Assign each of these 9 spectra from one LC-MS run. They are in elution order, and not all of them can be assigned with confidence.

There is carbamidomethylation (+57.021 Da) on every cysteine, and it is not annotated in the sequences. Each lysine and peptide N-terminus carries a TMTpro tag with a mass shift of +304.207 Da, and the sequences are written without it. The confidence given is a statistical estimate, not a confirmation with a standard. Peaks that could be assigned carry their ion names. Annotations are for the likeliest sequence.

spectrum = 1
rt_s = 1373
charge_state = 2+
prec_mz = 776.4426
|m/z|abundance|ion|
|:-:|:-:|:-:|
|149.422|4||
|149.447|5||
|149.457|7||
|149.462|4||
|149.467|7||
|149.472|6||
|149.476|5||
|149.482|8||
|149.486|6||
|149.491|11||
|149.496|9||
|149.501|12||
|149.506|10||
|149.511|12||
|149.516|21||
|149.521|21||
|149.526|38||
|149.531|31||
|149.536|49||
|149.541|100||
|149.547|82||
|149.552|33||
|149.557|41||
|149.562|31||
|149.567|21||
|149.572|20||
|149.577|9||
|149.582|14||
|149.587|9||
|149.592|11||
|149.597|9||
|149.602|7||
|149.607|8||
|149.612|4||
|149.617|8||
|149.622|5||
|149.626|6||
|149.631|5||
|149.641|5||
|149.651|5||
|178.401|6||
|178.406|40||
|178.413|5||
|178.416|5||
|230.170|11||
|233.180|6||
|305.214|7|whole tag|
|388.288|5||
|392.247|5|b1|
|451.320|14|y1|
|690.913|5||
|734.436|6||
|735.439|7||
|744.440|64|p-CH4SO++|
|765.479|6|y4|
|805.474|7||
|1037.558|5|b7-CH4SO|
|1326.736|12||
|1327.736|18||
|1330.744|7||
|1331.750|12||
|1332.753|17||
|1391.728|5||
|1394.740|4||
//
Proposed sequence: SM[Oxidation]FTSNLK
Probability: 85%
Protein match: Kelch repeat and BTB domain-containing protein 4 (KBTBD4, Q9NVX7)

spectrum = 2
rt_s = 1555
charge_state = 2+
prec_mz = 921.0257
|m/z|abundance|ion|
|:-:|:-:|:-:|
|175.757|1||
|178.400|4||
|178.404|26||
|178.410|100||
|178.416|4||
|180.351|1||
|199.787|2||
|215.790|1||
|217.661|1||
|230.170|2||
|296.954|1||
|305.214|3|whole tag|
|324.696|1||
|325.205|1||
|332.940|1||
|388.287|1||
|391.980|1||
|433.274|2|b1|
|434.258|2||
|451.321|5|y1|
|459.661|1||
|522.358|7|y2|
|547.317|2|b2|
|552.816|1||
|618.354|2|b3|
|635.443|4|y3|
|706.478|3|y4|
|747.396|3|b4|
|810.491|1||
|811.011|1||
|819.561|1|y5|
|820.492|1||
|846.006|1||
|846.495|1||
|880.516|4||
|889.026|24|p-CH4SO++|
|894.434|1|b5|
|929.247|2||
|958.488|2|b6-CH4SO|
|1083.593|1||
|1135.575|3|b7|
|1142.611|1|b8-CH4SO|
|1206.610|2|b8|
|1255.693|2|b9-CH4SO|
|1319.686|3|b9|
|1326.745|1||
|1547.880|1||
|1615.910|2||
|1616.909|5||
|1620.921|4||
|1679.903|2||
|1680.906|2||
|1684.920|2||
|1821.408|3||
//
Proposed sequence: QNAEM[Oxidation]QLAIAK
Probability: 99%
Protein match: Stromal interaction molecule 2 (STIM2, Q9P246)

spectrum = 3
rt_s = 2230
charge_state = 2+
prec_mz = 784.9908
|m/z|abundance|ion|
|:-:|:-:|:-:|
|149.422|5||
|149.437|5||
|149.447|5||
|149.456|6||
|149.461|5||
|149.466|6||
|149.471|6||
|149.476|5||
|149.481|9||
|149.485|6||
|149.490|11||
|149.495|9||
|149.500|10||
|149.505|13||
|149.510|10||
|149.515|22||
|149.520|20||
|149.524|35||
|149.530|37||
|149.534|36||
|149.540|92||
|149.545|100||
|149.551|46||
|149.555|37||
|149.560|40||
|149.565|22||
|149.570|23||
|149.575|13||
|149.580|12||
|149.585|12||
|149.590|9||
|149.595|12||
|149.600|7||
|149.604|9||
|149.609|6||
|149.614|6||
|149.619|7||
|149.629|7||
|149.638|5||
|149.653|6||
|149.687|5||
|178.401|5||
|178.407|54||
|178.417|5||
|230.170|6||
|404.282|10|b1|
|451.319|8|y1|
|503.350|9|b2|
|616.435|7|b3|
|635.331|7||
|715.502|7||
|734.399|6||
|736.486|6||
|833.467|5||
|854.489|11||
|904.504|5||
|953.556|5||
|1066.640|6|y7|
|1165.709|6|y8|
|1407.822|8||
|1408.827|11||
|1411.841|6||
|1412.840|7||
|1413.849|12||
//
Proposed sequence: VVLACSALK
Probability: 50%
Apparently also in the isolation window: NTDVVATLK [z=2] - b3 635.331 | b4 734.399 | y4 736.486 | b5 833.467 | b6 904.504

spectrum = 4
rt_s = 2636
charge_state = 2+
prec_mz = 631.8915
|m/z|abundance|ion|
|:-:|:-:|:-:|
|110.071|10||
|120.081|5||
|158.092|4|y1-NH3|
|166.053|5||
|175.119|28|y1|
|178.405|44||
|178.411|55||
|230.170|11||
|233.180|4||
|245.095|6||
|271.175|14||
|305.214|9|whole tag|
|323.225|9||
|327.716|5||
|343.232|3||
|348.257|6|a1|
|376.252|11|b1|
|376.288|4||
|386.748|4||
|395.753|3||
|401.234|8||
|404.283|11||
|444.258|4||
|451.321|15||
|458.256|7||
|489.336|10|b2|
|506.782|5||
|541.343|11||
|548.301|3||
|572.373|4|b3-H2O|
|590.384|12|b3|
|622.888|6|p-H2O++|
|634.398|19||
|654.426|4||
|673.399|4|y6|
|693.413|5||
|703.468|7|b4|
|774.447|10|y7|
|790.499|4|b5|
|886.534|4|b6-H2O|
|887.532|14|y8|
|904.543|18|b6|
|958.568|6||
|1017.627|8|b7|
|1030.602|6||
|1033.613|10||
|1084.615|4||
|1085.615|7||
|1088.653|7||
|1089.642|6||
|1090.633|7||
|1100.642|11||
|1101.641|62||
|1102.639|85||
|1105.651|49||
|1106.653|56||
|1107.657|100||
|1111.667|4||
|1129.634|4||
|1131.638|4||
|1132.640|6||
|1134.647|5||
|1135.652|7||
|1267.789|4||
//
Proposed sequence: ALTLSNLAR
Probability: 99%
Protein match: ATP-binding cassette sub-family C member 2 (ABCC2, Q92887)

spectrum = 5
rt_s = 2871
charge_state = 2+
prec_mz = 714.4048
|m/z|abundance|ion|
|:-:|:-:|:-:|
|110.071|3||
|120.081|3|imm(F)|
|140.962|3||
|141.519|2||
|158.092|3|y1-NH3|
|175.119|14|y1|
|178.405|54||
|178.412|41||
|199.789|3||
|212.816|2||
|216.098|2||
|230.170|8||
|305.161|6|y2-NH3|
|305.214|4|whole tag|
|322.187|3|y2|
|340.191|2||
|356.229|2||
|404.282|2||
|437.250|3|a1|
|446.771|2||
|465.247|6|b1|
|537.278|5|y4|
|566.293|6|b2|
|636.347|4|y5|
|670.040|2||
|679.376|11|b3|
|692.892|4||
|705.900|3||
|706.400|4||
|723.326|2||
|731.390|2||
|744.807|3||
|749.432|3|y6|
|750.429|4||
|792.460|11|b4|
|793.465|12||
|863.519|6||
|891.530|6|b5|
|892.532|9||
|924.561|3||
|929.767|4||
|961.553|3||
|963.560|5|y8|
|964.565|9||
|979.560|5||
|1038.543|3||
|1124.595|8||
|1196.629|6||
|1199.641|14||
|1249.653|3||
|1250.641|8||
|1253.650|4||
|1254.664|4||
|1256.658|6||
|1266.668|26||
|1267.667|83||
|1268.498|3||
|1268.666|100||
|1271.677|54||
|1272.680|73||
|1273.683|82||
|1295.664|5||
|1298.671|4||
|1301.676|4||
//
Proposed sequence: CTLLVSQFR
Probability: 90%
Protein match: Lateral signaling target protein 2 homolog (ZFYVE28, Q9HCC9)

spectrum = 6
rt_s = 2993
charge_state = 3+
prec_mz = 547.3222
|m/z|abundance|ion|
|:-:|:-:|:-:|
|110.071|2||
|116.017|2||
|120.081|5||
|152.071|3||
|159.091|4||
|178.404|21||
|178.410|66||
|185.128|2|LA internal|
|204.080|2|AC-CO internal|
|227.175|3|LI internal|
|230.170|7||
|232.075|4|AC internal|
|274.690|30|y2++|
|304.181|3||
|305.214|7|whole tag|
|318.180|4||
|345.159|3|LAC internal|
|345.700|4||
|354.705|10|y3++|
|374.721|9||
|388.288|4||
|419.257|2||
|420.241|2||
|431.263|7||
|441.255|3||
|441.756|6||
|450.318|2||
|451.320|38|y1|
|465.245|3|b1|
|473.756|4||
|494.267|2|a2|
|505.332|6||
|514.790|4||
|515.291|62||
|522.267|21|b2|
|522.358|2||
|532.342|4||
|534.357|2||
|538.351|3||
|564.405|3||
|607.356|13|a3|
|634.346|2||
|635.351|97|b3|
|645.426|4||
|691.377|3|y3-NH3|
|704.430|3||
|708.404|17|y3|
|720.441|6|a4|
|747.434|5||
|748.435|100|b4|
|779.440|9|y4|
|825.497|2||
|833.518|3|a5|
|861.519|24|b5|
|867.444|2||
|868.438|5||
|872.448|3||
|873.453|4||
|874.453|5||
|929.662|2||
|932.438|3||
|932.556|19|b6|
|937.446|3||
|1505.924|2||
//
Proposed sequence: CGLILACPK
Probability: 99%
Protein match: Transmembrane protein 92 (TMEM92, Q6UXU6)

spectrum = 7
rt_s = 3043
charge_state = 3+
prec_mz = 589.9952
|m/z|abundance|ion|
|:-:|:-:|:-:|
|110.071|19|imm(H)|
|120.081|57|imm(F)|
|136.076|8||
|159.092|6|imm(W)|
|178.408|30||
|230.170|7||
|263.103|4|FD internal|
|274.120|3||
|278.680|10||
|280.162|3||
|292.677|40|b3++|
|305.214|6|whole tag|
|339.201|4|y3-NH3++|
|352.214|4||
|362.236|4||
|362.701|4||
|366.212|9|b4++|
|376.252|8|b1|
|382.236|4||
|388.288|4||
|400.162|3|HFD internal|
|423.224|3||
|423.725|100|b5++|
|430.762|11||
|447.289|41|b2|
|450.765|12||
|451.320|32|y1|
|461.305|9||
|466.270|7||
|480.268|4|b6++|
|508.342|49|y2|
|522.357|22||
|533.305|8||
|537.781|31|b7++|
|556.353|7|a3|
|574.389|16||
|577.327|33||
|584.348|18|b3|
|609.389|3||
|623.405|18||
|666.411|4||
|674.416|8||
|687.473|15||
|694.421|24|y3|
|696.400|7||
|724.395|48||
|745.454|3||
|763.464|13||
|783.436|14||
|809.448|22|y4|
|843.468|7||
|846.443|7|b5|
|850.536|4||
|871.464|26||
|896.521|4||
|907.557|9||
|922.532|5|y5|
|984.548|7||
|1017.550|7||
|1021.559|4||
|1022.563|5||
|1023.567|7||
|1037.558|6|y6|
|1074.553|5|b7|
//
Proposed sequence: AAHFDIDWGK
Probability: 99%
Protein match: Chromodomain-helicase-DNA-binding protein 1 (CHD1, O14646)

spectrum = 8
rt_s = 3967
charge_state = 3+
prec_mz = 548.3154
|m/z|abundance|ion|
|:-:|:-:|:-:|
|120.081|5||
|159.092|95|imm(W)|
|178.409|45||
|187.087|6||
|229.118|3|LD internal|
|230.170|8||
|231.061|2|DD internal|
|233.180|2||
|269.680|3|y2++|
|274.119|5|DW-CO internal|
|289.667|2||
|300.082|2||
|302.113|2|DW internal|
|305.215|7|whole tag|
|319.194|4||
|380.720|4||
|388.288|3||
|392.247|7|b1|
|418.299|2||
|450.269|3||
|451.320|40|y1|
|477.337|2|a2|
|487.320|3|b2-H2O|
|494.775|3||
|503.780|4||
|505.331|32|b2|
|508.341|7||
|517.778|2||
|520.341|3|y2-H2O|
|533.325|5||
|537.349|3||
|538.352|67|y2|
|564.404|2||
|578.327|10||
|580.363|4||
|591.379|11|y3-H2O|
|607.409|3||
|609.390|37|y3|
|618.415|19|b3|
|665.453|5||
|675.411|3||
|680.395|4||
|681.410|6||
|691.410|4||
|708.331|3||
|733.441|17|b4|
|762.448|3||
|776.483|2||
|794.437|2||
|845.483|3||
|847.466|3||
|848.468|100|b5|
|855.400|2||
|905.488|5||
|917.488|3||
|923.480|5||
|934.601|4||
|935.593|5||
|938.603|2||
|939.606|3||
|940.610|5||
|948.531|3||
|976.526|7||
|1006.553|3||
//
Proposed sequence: SLLDDWASK
Probability: 99%
Protein match: Microtubule-actin cross-linking factor 1, isoforms 1/2/3/4/5 (MACF1, Q9UPN3)

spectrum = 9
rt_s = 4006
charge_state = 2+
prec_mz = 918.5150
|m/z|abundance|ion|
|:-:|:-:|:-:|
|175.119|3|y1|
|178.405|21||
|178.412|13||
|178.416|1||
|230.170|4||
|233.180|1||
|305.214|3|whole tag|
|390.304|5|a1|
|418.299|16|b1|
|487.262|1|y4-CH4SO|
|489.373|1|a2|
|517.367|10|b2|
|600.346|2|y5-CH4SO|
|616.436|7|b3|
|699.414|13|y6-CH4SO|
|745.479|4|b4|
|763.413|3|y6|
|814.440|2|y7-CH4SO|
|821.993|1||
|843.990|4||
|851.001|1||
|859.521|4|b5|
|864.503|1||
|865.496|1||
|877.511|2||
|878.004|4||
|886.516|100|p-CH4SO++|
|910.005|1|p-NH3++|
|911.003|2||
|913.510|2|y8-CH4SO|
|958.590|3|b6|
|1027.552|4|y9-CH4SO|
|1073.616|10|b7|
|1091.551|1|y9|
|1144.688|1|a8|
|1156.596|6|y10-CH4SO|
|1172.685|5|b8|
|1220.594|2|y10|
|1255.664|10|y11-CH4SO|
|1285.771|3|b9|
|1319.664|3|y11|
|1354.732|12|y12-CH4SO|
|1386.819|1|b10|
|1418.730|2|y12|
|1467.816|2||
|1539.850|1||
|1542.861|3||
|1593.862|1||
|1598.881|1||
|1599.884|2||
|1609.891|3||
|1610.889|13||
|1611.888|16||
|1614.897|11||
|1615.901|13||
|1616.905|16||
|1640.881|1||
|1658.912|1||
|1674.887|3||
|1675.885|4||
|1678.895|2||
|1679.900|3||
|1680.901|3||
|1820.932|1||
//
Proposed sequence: LVVENVDVLTQM[Oxidation]R
Probability: 99%
Protein match: Nck-associated protein 1 (NCKAP1, Q9Y2A7)

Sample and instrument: Sample organism: Homo sapiens. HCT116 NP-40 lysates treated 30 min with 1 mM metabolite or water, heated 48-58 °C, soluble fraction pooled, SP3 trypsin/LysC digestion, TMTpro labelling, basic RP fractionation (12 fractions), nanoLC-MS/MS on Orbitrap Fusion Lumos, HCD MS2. Sample details: strain: HCT116; material: cell lysate; extract: soluble fraction after 48-58 °C heat gradient; multiplexed treatments: water control, O-acetyl-ADP-ribose, ADP-ribose, nicotinamide, NAD, AMP (1 mM each). Proteolysis: trypsin. These are HCD spectra acquired on Orbitrap Fusion Lumos.